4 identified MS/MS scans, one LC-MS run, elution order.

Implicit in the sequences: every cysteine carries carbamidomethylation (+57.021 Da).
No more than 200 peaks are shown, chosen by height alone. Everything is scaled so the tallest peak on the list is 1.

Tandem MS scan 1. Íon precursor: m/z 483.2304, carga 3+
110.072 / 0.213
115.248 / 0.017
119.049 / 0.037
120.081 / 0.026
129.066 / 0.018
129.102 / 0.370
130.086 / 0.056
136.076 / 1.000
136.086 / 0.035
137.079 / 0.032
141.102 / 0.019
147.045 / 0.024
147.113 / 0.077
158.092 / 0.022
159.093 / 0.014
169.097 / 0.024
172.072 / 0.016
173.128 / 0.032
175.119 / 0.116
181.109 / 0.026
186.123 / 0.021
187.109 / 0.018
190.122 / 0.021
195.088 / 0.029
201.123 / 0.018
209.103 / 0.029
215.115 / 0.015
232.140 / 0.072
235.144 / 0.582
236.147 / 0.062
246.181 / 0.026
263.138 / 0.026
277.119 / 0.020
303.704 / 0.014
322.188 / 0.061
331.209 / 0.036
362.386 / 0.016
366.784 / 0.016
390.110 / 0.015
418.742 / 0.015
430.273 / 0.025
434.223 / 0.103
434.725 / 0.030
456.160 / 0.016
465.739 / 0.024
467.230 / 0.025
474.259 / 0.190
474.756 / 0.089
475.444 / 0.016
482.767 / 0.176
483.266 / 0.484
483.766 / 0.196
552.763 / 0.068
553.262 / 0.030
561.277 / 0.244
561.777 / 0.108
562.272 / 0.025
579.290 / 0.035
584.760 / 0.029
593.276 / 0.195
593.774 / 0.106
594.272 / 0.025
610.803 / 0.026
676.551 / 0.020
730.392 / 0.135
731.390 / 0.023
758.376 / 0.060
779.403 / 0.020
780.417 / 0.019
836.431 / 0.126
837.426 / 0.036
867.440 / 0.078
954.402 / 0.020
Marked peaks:
y1 175.119
y2 232.140
y3 331.209
y4 430.273
y7 730.392
y8 867.440
y8++ 434.223
y11++ 593.276
b2 263.138
y1-NH3 158.092
y2-NH3 215.115
y11-CH4SO++ 561.277
y11-NH3++ 584.760
b9-CH4SO 954.402
a2 235.144
internal-GN 172.072
internal-HG 195.088
H immonium 110.072
Y immonium 136.076
Y immonium isotope 137.079
a2 isotope 236.147
y8++ isotope 434.725
y11-CH4SO++ isotope 561.777
y11++ isotope 593.774
y11++ 2nd isotope 594.272
y7 isotope 731.390
Matches:
  YVGNM(+15.99)HGNEVVGR: very strong, 99%
Matched intensity: 55%; Backbone bonds with an ion: 7 of 12

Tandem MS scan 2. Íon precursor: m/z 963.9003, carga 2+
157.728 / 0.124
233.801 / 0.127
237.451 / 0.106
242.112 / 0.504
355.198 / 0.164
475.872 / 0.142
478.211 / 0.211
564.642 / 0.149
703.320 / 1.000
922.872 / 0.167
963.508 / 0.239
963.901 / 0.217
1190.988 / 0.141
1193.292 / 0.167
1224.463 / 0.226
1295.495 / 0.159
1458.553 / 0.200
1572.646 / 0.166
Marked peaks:
y4 478.211
y6 703.320
y11 1295.495
y12 1458.553
b3 242.112
b4 355.198
b11 1224.463
prec++ 963.901
Matches:
  SPGINYETCSDPQGCNK: strong, 90%
Matched intensity: 64%; Backbone bonds with an ion: 6 of 16

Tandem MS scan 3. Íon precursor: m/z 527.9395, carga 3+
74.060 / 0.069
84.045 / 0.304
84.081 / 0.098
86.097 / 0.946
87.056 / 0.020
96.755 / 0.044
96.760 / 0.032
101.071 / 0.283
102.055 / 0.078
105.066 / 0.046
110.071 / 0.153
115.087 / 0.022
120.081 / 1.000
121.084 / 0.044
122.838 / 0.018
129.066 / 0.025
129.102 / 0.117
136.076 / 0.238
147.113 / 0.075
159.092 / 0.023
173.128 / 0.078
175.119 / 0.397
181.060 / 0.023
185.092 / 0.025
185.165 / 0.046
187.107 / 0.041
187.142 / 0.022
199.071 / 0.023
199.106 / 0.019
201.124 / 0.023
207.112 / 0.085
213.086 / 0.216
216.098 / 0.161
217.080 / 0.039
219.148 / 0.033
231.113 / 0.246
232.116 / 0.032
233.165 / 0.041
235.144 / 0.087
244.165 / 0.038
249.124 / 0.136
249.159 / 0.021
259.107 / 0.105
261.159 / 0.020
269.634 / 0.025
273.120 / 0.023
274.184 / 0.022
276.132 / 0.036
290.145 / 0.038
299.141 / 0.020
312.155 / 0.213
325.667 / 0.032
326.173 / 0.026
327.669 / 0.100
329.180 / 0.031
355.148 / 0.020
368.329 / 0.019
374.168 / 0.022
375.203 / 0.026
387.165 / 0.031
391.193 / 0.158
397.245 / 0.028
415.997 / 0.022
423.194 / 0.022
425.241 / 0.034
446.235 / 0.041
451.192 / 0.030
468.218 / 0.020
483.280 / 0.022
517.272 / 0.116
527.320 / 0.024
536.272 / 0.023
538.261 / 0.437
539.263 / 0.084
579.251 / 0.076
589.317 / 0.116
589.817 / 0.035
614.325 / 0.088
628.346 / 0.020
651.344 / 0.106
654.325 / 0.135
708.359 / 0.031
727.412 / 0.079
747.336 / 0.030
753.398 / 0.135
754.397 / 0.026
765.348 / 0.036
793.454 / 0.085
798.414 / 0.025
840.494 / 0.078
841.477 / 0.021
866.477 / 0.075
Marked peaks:
y1 175.119
y3 375.203
y4 446.235
y5 517.272
y6 654.325
y6++ 327.669
y7 753.398
y8 866.477
y9++ 483.280
y11++ 589.317
b2-H2O 259.107
b3-H2O 387.165
a1 102.055
a2 249.124
internal-PD-CO 185.092
internal-PD 213.086
internal-FQ 276.132
internal-PDV 312.155
internal-PDVI 425.241
E-H2O immonium 84.045
L/I immonium 86.097
Q immonium 101.071
H immonium 110.071
F immonium 120.081
F immonium isotope 121.084
y11++ isotope 589.817
y7 isotope 754.397
Matches:
  EFQPDVIVHAAAER: very strong, 99%
Matched intensity: 57%; Backbone bonds with an ion: 9 of 13
Another precursor seems to contribute: ETTHQVSFLFTDR [z=3] - y2 290.145, y3 391.193, y4 538.261, y5 651.344, y6 798.414

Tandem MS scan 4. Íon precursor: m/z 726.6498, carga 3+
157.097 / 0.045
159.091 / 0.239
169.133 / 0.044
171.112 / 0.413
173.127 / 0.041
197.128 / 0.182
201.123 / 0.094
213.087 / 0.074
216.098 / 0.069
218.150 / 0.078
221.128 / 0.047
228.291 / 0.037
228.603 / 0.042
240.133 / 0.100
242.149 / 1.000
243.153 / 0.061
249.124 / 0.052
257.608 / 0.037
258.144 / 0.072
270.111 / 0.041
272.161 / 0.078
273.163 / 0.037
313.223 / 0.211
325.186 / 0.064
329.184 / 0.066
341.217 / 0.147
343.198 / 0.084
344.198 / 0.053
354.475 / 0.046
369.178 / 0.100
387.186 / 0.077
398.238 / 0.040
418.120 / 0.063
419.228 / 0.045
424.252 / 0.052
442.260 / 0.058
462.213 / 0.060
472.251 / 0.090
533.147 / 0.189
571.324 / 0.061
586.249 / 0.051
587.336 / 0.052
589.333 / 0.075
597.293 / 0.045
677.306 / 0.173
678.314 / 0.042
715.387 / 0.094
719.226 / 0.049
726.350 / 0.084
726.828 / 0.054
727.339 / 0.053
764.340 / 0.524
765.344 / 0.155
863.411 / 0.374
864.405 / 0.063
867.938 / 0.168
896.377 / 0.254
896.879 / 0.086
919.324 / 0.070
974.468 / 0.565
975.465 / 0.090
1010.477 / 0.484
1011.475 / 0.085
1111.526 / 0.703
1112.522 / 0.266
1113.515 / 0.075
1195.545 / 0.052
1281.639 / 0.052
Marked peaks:
y3++ 197.128
y5 587.336
y7 715.387
y10 974.468
y16++ 896.377
b2 157.097
b3 258.144
b4 387.186
b8 919.324
b3-H2O 240.133
b4-H2O 369.178
internal-PCC 418.120
internal-PCCD 533.147
internal-PCCDW 719.226
W immonium 159.091
y16++ isotope 896.879
y10 isotope 975.465
Matches:
  VGTEPCCDWVGSDGAGHFVK: strong, 90%
Matched intensity: 25%; Backbone bonds with an ion: 8 of 19
Another precursor seems to contribute: GLAVTFVSSQEDAK [z=2] - b2 171.112, y2 218.150, b3 242.149, b4 341.217, b6 589.333, y6 677.306, y7 764.340, y8 863.411, y9 1010.477, y10 1111.526

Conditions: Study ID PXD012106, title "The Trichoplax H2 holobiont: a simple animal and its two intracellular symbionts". Derived from Trichoplax sp. H2. Sample conditions: material: whole animals. The proteins underwent trypsin digestion. Run on Q Exactive, fragmented with HCD.